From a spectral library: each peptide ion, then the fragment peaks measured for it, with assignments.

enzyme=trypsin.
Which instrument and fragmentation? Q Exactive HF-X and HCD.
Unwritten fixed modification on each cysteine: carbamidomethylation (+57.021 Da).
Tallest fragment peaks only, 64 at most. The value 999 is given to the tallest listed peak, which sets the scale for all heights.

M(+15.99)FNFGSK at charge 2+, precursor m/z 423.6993
101.073 66
102.057 53
120.083 313 imm. F
129.104 690 y1-H2O
130.088 355 y1-NH3
136.078 320
143.120 400
147.115 583 y1
157.136 100
159.115 429
171.115 281
173.131 211
175.089 79
175.122 140
184.079 54
185.131 53
187.111 120
187.147 51
201.126 86
203.121 244
216.137 81 y2-H2O
231.118 76 b2-CH4SO
234.149 222 y2
260.200 188
262.121 72
267.120 292 a2
271.181 72
272.107 88
283.147 63
291.171 356 y3
294.185 71
295.114 82 b2
300.103 93
302.103 72
318.149 71
345.161 76 b3-CH4SO
355.174 111
382.695 78
383.190 70
391.701 999 parent-CH4SO++
402.152 101
405.220 230
415.187 227 parent-NH3++
419.176 64
438.242 284 y4
441.735 52
460.258 54
476.199 61
492.260 98
535.257 131 y5-NH3
537.241 68
549.253 53 b5-CH4SO
552.285 331 y5
561.296 140
562.298 237
592.264 53
646.365 94
674.387 90
675.386 310
699.352 179 y6
709.341 494
726.368 61
746.422 222
818.462 53
Match confidence: 99%

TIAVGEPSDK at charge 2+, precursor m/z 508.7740
101.073 79
102.057 224 imm. E
110.073 183
120.083 98
129.104 281 y1-H2O
130.052 125
130.088 150 y1-NH3
136.078 330
143.120 97
147.115 304 y1
148.063 155
156.079 97
175.122 68
179.084 69
183.117 59
185.168 62
187.147 999 a2
201.126 122
215.142 488 b2
237.127 69
243.137 102
246.185 122
267.120 357
284.147 172
286.180 140 b3
300.936 60
310.180 113
347.657 131
354.153 64
411.231 122
446.231 349 y4
477.252 67
491.268 156
492.255 172
504.272 87
515.228 57
522.280 62
574.296 76
579.273 99
590.334 72
617.360 130
630.254 89
632.297 223 y6
639.298 72
648.292 57
651.322 114
653.311 73
661.374 99
674.327 92
675.339 98
696.304 65
696.802 79
704.391 206
705.298 267
705.812 285
722.301 84
731.369 121 y7
738.402 74
743.341 75
776.400 345
788.461 55
802.405 467 y8
807.426 74
905.447 176
Match confidence: 99%